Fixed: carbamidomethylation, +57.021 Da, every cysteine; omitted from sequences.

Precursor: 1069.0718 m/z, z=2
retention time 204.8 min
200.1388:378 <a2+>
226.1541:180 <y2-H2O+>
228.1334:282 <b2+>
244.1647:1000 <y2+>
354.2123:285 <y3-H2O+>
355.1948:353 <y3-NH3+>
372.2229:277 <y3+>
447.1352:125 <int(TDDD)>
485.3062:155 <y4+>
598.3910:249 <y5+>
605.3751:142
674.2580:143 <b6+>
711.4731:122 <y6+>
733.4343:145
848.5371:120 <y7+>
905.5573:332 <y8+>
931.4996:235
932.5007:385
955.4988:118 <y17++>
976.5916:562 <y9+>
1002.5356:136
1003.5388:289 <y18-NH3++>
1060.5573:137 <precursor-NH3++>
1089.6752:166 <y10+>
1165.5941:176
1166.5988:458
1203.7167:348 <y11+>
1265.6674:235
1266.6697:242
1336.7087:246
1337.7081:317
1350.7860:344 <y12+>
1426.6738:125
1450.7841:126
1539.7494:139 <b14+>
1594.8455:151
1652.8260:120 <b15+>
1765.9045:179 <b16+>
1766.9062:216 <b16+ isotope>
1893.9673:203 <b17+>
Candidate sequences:
1) NLTDDDLFNIAGHILIQPK 0.99
Modified residues: none
Chemical formula: C96H153N25O30
Calculated monoisotopic mass: 2136.1215 Da
Precursor mass error: +3.5 ppm
Intensity explained: 69%
Order taken from the database: N1-L2, T3-D6, P18-K19

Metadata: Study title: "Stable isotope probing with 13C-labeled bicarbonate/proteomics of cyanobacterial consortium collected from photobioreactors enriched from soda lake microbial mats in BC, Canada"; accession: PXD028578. For digestion, trypsin was used. MS2 spectra: HCD, acquired on Q Exactive.